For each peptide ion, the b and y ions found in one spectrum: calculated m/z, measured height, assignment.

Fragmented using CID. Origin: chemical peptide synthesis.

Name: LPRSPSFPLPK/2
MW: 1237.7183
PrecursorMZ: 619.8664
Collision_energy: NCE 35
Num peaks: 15
244.166 38 y2+
357.250 2 y3+
367.245 2 b3+
393.219 1 b7++
441.745 8 b8++
454.277 13 b4+
498.287 4 b9++
514.798 4 y9++
546.814 3 b10++
563.324 5 y10++
601.371 7 y5+
785.430 28 b7+
872.488 4 y8+
882.483 5 b8+
995.567 100 b9+

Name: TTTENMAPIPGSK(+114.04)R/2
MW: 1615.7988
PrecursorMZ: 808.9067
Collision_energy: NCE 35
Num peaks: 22
417.257 2 y2+
433.193 1 b4+
470.272 2 y8++
504.289 2 y3+
547.236 3 b5+
561.310 3 y4+
592.814 4 y10++
657.335 2 y11++
658.363 100 y5+
678.276 10 b6+
707.859 11 y12++
721.851 3 b13++
749.313 12 b7+
758.383 6 y13++
771.447 3 y6+
846.366 1 b8+
868.500 74 y7+
939.537 24 y8+
959.450 21 b9+
1070.578 5 y9+
1184.620 4 y10+
1442.694 3 b13+

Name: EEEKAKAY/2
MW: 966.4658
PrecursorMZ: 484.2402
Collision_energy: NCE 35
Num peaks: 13
182.081 46 y1+
253.118 46 y2+
259.092 7 b2+
355.198 39 y6++
381.213 18 y3+
388.135 68 b3+
393.703 100 b7++
419.719 14 y7++
452.250 25 y4+
580.345 25 y5+
709.388 36 y6+
715.362 14 b6+
786.399 21 b7+

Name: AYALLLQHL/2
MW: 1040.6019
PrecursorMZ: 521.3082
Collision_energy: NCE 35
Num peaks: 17
235.108 26 b2+
269.161 18 y2+
306.145 38 b3+
368.739 5 y6++
397.219 27 y3+
404.258 5 y7++
419.229 45 b4+
455.761 100 b8++
485.790 3 y8++
510.303 88 y4+
532.313 36 b5+
623.388 59 y5+
645.397 36 b6+
736.472 33 y6+
773.456 16 b7+
807.509 56 y7+
910.515 14 b8+

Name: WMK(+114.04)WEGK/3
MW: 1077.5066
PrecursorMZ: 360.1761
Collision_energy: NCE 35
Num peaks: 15
147.113 6 y1+
204.134 69 y2+
260.132 12 y4++
280.636 33 b3++
318.127 27 b2+
333.177 38 y3+
373.676 16 b4++
381.201 100 y5++
438.197 30 b5++
446.721 87 y6++
466.708 40 b6++
519.256 38 y4+
560.265 6 b3+
746.344 2 b4+
761.394 3 y5+

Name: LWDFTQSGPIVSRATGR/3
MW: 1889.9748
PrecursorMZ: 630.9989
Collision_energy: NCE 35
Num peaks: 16
300.171 10 b2+
373.717 1 y7++
415.198 5 b3+
478.785 3 y9++
507.296 12 y10++
550.812 13 y11++
560.326 2 y5+
562.266 2 b4+
614.841 12 y12++
663.314 2 b5+
665.365 14 y13++
738.900 20 y14++
791.372 2 b6+
796.413 100 y15++
878.404 2 b7+
889.453 7 y16++